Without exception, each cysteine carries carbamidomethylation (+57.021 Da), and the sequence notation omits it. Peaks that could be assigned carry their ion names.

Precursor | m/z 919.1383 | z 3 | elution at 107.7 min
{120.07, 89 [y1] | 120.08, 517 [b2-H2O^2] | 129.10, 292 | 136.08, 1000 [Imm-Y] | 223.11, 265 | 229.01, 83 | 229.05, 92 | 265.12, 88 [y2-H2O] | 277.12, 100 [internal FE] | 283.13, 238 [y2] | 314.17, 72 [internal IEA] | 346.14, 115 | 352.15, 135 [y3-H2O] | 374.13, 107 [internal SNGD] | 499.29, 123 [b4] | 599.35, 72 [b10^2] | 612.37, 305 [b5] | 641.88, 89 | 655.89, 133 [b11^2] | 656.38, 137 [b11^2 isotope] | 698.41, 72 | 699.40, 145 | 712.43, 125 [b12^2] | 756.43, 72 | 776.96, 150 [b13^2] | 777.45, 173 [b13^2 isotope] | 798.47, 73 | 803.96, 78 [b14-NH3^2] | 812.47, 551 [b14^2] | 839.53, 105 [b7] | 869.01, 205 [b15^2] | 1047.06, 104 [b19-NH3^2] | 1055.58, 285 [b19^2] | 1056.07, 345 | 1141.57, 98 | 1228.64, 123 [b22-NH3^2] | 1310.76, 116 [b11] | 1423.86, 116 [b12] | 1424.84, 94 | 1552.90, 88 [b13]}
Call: KQEIIKVTEQLIEAISNGDFESYT
Probability: 99%
Mods: none; Elemental formula: C122H195N29O43; Theoretical neutral mass: 2754.3964 Da; Mass error: -1.2 ppm; Intensity explained: 74%; Backbone bonds with an ion: 12 of 23; Species: Homo sapiens; Precursor neutral mass: 2754.393 Da

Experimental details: Species: Homo sapiens. Sample conditions: material: frontal cortex; clinical group: Alzheimer's disease. The digest was prepared with Lys-N. The fragmentation method was HCD, and the measurements were made on Orbitrap Eclipse.